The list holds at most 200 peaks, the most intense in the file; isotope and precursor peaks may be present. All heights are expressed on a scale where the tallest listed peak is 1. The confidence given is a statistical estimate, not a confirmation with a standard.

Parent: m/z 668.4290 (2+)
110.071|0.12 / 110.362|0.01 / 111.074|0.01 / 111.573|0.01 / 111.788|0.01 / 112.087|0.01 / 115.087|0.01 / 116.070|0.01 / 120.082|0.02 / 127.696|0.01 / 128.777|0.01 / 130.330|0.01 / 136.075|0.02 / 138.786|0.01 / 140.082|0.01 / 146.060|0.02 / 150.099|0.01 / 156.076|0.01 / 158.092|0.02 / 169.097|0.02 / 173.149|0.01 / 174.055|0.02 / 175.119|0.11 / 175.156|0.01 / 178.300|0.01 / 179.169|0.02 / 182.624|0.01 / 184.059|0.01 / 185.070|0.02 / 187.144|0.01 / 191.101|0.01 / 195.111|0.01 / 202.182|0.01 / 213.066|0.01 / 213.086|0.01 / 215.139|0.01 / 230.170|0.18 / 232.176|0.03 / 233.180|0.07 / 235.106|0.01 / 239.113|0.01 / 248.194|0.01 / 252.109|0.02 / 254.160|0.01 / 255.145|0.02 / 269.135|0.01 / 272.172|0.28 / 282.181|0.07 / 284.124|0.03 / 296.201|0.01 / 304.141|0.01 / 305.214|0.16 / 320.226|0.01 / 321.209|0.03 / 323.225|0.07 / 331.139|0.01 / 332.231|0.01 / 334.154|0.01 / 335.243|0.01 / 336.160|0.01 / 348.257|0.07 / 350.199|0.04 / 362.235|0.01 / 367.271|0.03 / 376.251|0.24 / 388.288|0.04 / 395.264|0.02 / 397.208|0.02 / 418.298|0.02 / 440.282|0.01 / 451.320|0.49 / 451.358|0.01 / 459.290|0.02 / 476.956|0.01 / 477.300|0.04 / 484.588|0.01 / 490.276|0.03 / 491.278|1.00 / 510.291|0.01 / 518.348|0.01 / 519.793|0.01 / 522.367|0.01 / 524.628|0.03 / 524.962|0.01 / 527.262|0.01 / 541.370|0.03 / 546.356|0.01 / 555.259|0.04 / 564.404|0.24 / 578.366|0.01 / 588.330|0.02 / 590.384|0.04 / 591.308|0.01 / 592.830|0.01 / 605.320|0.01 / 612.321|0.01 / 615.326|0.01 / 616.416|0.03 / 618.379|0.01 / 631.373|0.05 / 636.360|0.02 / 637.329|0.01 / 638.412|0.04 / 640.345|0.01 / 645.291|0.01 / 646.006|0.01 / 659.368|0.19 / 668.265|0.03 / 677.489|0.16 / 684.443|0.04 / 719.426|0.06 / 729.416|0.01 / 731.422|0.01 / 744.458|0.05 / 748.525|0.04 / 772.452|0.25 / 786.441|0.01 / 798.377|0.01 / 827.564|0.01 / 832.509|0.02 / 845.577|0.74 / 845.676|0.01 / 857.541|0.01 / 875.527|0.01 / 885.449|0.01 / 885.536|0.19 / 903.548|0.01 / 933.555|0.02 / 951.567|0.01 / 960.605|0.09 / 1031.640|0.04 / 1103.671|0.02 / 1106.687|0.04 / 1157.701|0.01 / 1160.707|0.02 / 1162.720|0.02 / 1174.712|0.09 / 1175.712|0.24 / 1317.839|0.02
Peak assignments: 451.320 = y1, 564.404 = y2, 677.489 = y3, 748.525 = y4, 845.577 = y5, 960.605 = y6, 376.251 = b1, 491.278 = b2, 588.330 = b3, 659.368 = b4, 772.452 = b5, 885.536 = b6, 348.257 = a1, 631.373 = a4, 744.458 = a5, 857.541 = a6, 169.097 = internal PA, 213.086 = internal DP, 282.181 = internal PAL, 284.124 = internal DPA, 395.264 = internal PALI, 397.208 = internal DPAL, 305.214 = whole tag
Best hit: [+304.2071]-ADPALIK[+304.2071]
ID confidence: 99%
Close rivals: none in contention
Precursor error: +1.2 ppm
Matched intensity: 60%
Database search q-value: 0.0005
Protein: Glutamyl-tRNA(Gln) amidotransferase subunit B, mitochondrial (Gatb, Q99JT1)
Protein positions: 542-548
Species: Mus musculus
Precursor neutral mass: 1334.843 Da

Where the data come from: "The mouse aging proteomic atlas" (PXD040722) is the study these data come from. The sample was prepared from Mus musculus. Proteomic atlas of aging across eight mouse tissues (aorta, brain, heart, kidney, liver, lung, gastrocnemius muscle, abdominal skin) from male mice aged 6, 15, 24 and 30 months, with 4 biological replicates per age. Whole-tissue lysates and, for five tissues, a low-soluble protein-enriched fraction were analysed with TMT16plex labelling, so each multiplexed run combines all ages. Experimental condition: strain: C57BL/6J; genotype: wild type; mixed in run: ages 6, 15, 24 and 30 months. Protein cleavage by trypsin. The mass spectrometer used for acquisition was Orbitrap Fusion Lumos.